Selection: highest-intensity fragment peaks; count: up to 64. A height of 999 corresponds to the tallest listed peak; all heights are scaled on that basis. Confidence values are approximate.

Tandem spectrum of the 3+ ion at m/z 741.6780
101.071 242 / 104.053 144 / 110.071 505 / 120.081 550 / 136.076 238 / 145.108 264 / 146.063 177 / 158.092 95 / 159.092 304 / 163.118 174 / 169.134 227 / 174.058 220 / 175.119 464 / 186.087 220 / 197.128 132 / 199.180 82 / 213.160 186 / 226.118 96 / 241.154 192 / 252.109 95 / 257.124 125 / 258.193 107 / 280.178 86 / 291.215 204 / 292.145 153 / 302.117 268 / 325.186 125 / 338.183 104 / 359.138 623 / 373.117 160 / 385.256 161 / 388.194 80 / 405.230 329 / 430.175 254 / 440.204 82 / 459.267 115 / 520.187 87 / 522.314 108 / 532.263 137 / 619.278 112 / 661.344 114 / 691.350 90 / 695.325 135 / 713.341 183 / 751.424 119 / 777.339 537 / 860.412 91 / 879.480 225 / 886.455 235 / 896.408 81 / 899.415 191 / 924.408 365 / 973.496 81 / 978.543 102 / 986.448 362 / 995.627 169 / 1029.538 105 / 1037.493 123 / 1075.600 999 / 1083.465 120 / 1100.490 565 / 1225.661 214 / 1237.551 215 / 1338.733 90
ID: [+42.0106]-MQGALIGSWHNSGFYGHYR
Match probability: 99%
Modified residues: acetylation on the N-terminus; Monoisotopic mass: 2222.0116 Da; Error: +0.3 ppm; Bonds covered: 12 of 18; Protein: Domain of unknown function with conserved HDNR motif domain-containing protein (BC048562, Q8CDT2); Location: 1-19; Protein's organism: Mus musculus; Stretches of unproven order: L5-W9, G13-F14, G16-H17
Peak labels:
101.071 immonium Q
104.053 immonium M
110.071 immonium H
120.081 immonium F
136.076 immonium Y
146.063 a1
158.092 y1-NH3
159.092 immonium W
174.058 b1
175.119 y1
186.087 int QG
252.109 int HN
257.124 int QGA
302.117 b2
338.183 y2
359.138 b3
430.175 b4
532.263 y4
619.278 y10 2+
695.325 y5
899.415 y7
986.448 y8
1083.465 y9-NH3
1100.490 y9
1237.551 y10

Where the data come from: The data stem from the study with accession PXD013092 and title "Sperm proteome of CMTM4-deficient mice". Sample species: Mus musculus. Sample details: material: sperm; itraq mix: Cmtm4 knockout and wild type. Peptides were produced with trypsin as the protease. Instrument: Q Exactive.